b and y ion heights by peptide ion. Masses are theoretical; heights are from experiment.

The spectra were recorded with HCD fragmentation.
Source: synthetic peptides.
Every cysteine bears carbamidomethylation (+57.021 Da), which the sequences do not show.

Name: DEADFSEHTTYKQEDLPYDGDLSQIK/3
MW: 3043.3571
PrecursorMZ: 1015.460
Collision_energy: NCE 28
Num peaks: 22
147.113 9 y1+
245.077 22 b2+
260.197 9 y2+
316.114 9 b3+
431.141 9 b4+
475.287 9 y4+
568.285 26 y10++
588.372 13 y5+
760.420 13 y7+
776.831 17 b13++
841.352 13 b14++
875.447 13 y8+
898.866 17 b15++
955.408 13 b16++
1006.994 13 y17++
1038.510 9 y9+
1135.563 100 y10+
1248.647 17 y11+
1296.501 9 b11+
1363.674 13 y12+
1492.717 9 y13+
1909.809 4 b16+

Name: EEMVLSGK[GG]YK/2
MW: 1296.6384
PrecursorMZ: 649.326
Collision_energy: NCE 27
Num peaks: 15
147.113 2 y1+
259.092 36 b2+
310.176 6 y2+
390.133 29 b3+
405.229 2 y6++
454.764 1 y7++
489.201 11 b4+
520.284 4 y8++
552.314 4 y3+
602.285 3 b5+
609.336 27 y4+
696.367 80 y5+
809.452 100 y6+
908.520 33 y7+
1039.560 23 y8+

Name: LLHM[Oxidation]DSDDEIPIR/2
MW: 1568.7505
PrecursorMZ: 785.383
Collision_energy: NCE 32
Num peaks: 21
175.119 12 y1+
227.175 2 b2+
364.234 51 b3+
385.256 39 y3+
498.340 20 y4+
511.270 6 b4+
603.769 1 y10++
626.297 3 b5+
627.382 21 y5+
672.298 100 y11++
728.840 10 y12++
742.409 15 y6+
828.356 1 b7+
857.436 7 y7+
943.383 2 b8+
944.468 24 y8+
1059.495 46 y9+
1072.425 6 b9+
1185.509 3 b10+
1206.531 28 y10+
1343.590 3 y11+

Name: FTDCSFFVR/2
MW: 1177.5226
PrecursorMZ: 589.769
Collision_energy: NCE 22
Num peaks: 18
175.119 10 y1+
249.123 46 b2+
274.187 9 y2+
364.150 10 b3+
408.197 2 y6++
421.256 17 y3+
465.711 11 y7++
516.234 22 y8++
524.181 5 b4+
568.324 16 y4+
611.213 3 b5+
655.356 27 y5+
758.281 4 b6+
815.387 28 y6+
905.350 2 b7+
930.414 100 y7+
1004.418 2 b8+
1031.462 23 y8+

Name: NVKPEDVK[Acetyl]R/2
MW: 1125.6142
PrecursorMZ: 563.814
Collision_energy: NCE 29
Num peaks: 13
175.119 3 y1+
214.119 12 b2+
280.164 1 y4++
342.214 1 b3+
393.211 4 y6++
444.293 6 y3+
457.259 36 y7++
506.793 1 y8++
559.320 3 y4+
683.336 1 b6+
688.362 3 y5+
785.415 100 y6+
913.510 16 y7+

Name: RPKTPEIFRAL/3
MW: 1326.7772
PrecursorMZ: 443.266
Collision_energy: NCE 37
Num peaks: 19
132.102 6 y1+
203.139 2 y2+
242.156 12 b4++
254.161 29 b2+
290.682 7 b5++
355.203 7 b6++
359.240 11 y3+
382.256 47 b3+
411.745 2 b7++
423.248 11 y7++
483.304 21 b4+
506.309 100 y4+
563.330 1 b9++
619.393 100 y5+
709.399 15 b6+
748.435 73 y6+
845.488 49 y7+
946.536 2 y8+
1171.683 1 y10+